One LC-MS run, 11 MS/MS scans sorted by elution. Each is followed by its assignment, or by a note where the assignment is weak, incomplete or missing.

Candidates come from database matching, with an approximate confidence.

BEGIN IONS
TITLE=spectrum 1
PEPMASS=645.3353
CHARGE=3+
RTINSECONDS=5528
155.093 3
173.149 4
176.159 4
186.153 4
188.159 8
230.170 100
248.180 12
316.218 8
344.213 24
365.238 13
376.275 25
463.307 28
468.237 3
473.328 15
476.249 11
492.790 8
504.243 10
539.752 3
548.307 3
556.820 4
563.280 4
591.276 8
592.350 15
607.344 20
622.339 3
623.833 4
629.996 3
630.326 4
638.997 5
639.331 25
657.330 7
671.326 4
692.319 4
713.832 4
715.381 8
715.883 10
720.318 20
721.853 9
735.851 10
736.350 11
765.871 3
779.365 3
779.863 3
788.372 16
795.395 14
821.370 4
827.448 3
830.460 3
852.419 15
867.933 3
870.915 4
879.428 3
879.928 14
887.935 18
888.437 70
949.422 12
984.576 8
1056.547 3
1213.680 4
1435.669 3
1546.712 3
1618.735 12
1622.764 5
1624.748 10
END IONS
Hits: no confident match
Neutral mass: 1932.984 Da

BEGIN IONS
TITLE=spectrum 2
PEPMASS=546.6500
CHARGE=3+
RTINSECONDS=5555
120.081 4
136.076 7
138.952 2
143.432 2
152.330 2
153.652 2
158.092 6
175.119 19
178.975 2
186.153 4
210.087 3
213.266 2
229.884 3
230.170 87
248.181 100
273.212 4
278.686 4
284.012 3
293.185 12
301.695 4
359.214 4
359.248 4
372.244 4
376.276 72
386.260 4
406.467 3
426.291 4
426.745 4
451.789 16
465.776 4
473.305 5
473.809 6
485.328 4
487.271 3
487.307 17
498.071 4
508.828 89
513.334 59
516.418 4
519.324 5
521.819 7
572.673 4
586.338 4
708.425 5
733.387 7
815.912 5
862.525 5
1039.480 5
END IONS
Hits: unassigned
Neutral mass: 1636.928 Da

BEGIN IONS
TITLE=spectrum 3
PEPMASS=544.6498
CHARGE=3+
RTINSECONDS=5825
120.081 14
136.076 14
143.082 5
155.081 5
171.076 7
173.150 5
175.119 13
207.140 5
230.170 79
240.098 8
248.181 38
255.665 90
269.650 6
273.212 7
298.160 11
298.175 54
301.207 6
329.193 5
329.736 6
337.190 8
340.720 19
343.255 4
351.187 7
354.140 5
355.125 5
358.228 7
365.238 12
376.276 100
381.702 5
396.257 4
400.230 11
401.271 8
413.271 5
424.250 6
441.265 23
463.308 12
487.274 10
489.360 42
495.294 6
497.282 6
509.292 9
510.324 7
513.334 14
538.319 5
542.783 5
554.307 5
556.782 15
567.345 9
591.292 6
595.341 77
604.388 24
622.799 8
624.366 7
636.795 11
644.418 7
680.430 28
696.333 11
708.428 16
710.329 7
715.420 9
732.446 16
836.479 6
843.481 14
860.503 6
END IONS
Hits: no peptide assigned
Neutral mass: 1630.928 Da

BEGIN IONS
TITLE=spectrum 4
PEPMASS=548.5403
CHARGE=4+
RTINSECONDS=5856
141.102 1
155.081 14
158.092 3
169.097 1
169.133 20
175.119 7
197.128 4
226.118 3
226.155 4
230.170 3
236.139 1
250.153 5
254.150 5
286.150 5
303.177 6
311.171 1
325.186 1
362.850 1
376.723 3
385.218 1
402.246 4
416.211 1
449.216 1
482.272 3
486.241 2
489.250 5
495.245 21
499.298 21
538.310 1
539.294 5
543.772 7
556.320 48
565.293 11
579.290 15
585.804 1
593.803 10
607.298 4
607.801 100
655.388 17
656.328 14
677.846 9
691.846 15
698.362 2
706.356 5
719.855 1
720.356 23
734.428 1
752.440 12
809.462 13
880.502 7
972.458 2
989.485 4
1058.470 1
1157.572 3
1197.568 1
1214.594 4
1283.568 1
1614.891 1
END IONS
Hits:
1) [+229.1629]-SGDRGETGPAGPAGPVGPVGAR 0.99
Mass error: -1.1 ppm; Bonds covered: 15 of 21; Organism: Homo sapiens; Neutral mass: 2190.132 Da; Order not fixed by the main ion series: S1-D3, R4-E6, T7-G8, G20-A21
Assigned peaks:
607.801: b11++
556.320: y6+
720.356: b14++
499.298: y5+
495.245: b8++
169.133: PV-CO internal
655.388: y7+
579.290: b10++
691.846: b13++
155.081: GP internal
656.328: b12++
809.462: y9+
752.440: y8+
175.119: y1+
543.772: b9++
880.502: y10+
303.177: y3+
489.250: b3+
250.153: y5++
254.150: GPV internal
539.294: y6-NH3+
286.150: y3-NH3+
402.246: y4+
197.128: PV internal
1214.594: b11+
989.485: b8+
482.272: y5-NH3+
376.723: y8++
230.170: intact tag
1157.572: b10+
226.118: GPA internal
158.092: y1-NH3+
972.458: b8-NH3+
486.241: b8-H2O++
141.102: PA-CO internal
416.211: b6++
169.097: PA internal
325.186: AGPV internal
385.218: y4-NH3+
311.171: GPVG internal
1197.568: b11-NH3+

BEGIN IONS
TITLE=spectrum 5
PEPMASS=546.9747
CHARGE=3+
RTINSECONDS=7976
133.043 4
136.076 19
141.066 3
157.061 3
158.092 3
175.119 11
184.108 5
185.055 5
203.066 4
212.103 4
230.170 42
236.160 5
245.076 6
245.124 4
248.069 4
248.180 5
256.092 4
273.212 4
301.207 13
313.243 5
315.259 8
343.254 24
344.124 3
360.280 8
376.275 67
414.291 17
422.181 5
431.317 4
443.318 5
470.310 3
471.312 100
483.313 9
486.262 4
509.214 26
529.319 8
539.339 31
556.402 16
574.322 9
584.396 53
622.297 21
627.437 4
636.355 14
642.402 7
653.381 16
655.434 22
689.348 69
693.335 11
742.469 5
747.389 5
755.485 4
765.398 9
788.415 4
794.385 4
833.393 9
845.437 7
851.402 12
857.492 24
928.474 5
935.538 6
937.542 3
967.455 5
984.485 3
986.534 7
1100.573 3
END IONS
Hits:
1) [+229.1629]-LQIASDENYK[+229.1629] 0.99
Mass error: -0.5 ppm; Bonds covered: 9 of 9; Organism: Homo sapiens; Neutral mass: 1637.902 Da; Order not fixed by the main ion series: none
Assigned peaks:
471.312: b2+
376.275: y1+
584.396: b3+
230.170: intact tag
539.339: y2+
343.254: b1+
857.492: b6+
655.434: b4+
136.076: immonium Y
556.402: a3+
653.381: y3+
636.355: y3-NH3+
765.398: y4-NH3+
315.259: a1+
986.534: b7+
245.076: DE internal
742.469: b5+
443.318: a2+
185.055: SD-H2O internal
967.455: y6-NH3+
203.066: SD internal
627.437: a4+
984.485: y6+
1100.573: b8+
Probable co-eluting peptide: [+229.1629]-ALC[+57.0215]DVGTAISC[+57.0215]SR, 3+, precursor 546.94. Ions: y1+ 175.119, b2+ 414.291, y3+ 422.181, y4+ 509.214, b3+ 574.322, y5+ 622.297, b4+ 689.348, y6+ 693.335, b5+ 788.415, y7+ 794.385, b6+ 845.437, y8+ 851.402

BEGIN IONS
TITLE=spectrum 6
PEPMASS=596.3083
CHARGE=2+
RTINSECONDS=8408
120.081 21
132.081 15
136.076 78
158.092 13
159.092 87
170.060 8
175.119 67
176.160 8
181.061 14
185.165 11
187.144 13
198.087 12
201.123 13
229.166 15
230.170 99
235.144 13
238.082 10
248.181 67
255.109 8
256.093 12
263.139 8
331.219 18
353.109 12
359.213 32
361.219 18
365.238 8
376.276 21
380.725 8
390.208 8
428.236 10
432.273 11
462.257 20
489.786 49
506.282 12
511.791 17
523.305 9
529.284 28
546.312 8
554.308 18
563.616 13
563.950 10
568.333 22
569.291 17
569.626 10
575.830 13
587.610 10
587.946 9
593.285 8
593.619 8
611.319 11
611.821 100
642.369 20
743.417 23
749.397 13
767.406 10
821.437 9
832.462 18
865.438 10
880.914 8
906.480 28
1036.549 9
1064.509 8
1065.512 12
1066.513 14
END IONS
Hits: unidentified
Neutral mass: 1190.602 Da

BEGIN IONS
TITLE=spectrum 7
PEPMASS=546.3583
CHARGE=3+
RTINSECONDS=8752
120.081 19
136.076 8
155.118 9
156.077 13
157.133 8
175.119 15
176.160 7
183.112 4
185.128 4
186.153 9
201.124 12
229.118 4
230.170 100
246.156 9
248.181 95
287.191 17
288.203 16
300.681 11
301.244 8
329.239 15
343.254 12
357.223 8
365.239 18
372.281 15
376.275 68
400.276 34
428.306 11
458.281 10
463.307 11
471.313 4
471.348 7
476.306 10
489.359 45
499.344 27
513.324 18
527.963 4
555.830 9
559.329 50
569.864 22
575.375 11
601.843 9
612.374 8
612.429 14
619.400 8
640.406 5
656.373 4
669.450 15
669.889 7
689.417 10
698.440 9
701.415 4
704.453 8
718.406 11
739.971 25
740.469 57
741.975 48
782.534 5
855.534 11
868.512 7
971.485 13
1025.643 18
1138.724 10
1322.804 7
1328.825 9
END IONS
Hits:
1) [+229.1629]-VLGLRRSLPAVAR 0.50
Neutral mass: 1636.053 Da
Assigned peaks:
230.170: intact tag
499.344: b3+
569.864: y10++
513.324: y5+
1025.643: y9+
175.119: y1+
329.239: b1+
612.429: b4+
1138.724: y10+
246.156: y2+
301.244: a1+
357.223: y7++
471.348: a3+

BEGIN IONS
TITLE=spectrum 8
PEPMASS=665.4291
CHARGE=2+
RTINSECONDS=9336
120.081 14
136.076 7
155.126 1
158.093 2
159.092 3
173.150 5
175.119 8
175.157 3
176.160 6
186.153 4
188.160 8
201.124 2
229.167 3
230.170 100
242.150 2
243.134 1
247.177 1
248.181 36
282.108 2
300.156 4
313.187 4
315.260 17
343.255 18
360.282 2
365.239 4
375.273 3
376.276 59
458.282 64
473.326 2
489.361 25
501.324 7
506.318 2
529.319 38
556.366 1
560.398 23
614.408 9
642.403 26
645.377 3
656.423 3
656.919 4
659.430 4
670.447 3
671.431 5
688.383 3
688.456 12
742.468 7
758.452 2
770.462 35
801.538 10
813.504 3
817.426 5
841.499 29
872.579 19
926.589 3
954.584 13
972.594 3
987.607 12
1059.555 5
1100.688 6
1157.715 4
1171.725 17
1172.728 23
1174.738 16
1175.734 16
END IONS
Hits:
1) [+229.1629]-VEALQALK[+229.1629] 0.45
Neutral mass: 1328.844 Da
Assigned peaks:
230.170: intact tag
458.282: b2+
376.276: y1+
529.319: b3+
770.462: b5+
841.499: b6+
642.403: b4+
489.361: y2+
560.398: y3+
872.579: y6+
954.584: b7+
688.456: y4+
801.538: y5+
614.408: a4+
742.468: a5+
501.324: a3+
671.431: y4-NH3+
656.919: prec-NH3++
313.187: ALQ internal
813.504: a6+
656.423: prec-H2O++
926.589: a7+
670.447: y4-H2O+
242.150: LQ internal

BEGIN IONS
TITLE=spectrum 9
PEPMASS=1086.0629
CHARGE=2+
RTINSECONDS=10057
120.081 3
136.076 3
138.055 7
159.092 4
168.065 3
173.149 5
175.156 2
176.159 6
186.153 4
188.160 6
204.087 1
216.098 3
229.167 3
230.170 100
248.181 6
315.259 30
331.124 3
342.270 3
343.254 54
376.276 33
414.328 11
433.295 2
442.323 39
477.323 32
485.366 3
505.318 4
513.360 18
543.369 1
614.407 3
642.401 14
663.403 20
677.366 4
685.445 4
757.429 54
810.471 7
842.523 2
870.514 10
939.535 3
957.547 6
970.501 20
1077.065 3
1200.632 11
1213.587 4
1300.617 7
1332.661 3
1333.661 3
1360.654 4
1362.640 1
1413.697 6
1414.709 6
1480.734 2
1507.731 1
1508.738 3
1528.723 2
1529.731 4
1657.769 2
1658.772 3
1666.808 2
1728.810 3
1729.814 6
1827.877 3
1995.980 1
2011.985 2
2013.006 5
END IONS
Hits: unassigned
Neutral mass: 2170.111 Da

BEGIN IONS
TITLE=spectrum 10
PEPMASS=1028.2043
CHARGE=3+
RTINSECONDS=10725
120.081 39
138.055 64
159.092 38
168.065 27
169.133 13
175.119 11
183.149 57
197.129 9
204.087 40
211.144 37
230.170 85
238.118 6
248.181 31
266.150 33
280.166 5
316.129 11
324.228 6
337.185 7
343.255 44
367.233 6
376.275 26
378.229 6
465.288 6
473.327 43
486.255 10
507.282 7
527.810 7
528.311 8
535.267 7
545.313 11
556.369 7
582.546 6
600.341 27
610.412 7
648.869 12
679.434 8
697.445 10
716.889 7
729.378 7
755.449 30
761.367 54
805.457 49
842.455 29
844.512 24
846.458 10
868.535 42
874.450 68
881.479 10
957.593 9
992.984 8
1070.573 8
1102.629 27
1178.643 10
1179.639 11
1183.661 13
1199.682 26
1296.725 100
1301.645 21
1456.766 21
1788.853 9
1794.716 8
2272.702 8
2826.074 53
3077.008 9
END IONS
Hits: no peptide assigned
Neutral mass: 3081.591 Da

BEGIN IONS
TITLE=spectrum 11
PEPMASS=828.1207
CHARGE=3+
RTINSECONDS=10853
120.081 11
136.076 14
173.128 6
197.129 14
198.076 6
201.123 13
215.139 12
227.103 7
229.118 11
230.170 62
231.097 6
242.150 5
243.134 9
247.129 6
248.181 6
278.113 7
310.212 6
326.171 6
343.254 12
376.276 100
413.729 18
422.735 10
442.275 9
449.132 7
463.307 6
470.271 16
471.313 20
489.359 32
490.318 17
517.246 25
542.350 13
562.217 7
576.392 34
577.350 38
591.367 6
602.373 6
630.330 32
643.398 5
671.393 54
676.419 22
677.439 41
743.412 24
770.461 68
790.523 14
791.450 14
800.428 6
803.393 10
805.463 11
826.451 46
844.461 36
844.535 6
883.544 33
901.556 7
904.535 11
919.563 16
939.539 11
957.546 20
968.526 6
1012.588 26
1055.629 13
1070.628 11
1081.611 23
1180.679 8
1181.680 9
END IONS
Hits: no reliable match
Neutral mass: 2481.340 Da

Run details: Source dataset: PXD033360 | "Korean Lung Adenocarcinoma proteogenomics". The sample was sourced from Homo sapiens. The sample: material: lung tissue; clinical group: never-smoker lung adenocarcinoma without EGFR or ALK alteration; extract: tryptic peptides, high-pH reversed-phase fraction, global proteome; fraction: 20. The proteins underwent trypsin digestion. The instrument in this experiment was Q Exactive; ions were fragmented by HCD.